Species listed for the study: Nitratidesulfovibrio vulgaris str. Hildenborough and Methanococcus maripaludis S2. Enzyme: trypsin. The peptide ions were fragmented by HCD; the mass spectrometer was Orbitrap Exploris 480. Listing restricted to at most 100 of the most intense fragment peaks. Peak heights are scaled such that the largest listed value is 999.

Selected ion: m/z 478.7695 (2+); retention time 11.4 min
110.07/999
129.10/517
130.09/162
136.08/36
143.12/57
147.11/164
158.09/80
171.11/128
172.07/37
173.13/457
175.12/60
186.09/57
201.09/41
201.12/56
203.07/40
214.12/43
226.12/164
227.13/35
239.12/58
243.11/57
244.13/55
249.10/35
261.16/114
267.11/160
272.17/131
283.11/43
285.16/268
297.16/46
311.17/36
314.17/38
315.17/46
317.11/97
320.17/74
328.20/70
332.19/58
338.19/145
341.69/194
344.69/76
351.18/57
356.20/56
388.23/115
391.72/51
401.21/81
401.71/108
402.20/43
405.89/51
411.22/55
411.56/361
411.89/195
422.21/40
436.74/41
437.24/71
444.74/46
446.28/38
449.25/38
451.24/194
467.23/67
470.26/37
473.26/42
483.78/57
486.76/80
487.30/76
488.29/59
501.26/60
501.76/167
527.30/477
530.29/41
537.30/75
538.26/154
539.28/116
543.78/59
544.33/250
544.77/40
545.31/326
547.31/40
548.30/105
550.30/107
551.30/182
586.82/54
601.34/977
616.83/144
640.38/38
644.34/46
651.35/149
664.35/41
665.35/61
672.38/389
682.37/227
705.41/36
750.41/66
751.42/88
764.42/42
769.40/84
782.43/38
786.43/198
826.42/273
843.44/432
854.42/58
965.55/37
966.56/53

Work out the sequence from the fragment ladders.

For the precursor at m/z 478.7695 in charge state 2+, the neutral mass is 955.524 Da.

The y series is read from the C-terminus and starts from water plus a proton (19.018):
y1 175.12: +156.10 = R
y3 388.23: +213.11 = perhaps G + R, or N + V (order unknown)
y4 487.30: +99.07 = V
y ion 601.34: +114.04 = perhaps N, or G + G
y ion 672.38: +71.04 = A
y ion 786.43: +114.05 = N
y ion 843.44: +57.01 = G
The gap from the last y ion to the whole peptide (MH+) is 113.09, which corresponds to L/I

Starting from a proton (1.007), the b series reads from the N-terminus:
b2 171.11: +170.10 = perhaps A + V, or G + L/I (order unknown)
b3 285.16: +114.05 = N
b4 356.20: +71.04 = A

Together the steps give LGNA{114.04}V{213.11}R, with each open stretch written as its mass. L stands for leucine or isoleucine, which have the same mass.

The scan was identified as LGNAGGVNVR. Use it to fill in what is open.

114.04 Da is GG, whose residues add up to 114.043.
213.11 Da is NV, whose residues add up to 213.111.
Calculated mass 955.520 Da; observed 955.524 Da.

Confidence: 0.99
Assignments:
601.34 → y6+
527.30 → y5-NH3+
843.44 → y9+
672.38 → y7+
826.42 → y9-NH3+
285.16 → b3+
786.43 → y8+
551.30 → b7-H2O+
338.19 → b4-H2O+
171.11 → b2+
388.23 → y3+
769.40 → y8-NH3+
158.09 → y1-NH3+
487.30 → y4+
328.20 → a4+
665.35 → b8-H2O+
175.12 → y1+
186.09 → int. AGG
243.11 → int. GNA
143.12 → a2+
356.20 → b4+
214.12 → int. GGV
470.26 → precursor-NH3++
Likely interfering peptide: SLHEALVHGGVANK [z=3] - y1+ 147.11, b2+ 201.12, y2+ 261.16, y3+ 332.19, b4+ 467.23, y5+ 488.29, b5+ 538.26, y6+ 545.31, b6+ 651.35, y7+ 682.37, b7+ 750.41, y10+ 965.55